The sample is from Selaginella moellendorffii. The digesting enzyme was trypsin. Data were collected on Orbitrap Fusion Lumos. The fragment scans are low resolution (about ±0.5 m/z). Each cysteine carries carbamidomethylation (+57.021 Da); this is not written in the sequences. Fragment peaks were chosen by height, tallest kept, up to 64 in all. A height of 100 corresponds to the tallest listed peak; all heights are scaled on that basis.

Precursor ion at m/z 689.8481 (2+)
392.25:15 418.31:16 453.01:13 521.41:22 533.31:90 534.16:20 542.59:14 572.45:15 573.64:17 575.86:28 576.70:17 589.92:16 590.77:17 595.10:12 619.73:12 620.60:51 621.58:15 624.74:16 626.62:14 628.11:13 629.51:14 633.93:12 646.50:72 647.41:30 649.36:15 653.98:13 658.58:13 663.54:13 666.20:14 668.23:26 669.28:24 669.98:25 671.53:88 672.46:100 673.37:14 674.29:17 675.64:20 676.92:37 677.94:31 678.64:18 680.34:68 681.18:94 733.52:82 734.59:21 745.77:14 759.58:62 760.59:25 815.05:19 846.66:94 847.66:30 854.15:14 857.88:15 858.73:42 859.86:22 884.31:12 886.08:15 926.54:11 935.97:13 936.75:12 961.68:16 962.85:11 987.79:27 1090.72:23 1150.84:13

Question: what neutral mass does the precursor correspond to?
1377.682 Da, i.e. (m/z − 1.00728) × 2.

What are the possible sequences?
DLYEVLLDENR
Match probability: 99%

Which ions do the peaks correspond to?
p-H2O++ at 681.18; b7 at 846.66; y4 at 533.31; b6 at 733.52; y5 at 646.50; y6 at 759.58; b5 at 620.60; y7 at 858.73; y5 iso1 at 647.41; b7 iso1 at 847.66; y8 at 987.79; y6 iso1 at 760.59; b9 at 1090.72; b4 at 521.41; y7 iso1 at 859.86; b6 iso1 at 734.59; y4 iso1 at 534.16; b8 at 961.68; y3 at 418.31; b5 iso1 at 621.58; b3 at 392.25; y9 at 1150.84; b8 iso1 at 962.85

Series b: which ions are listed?
b3, b4, b5, b6, b7, b8 and b9.

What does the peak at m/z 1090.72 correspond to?
m/z 1090.72, ion b9, the first 9 residues (DLYEVLLDE), charge 1+.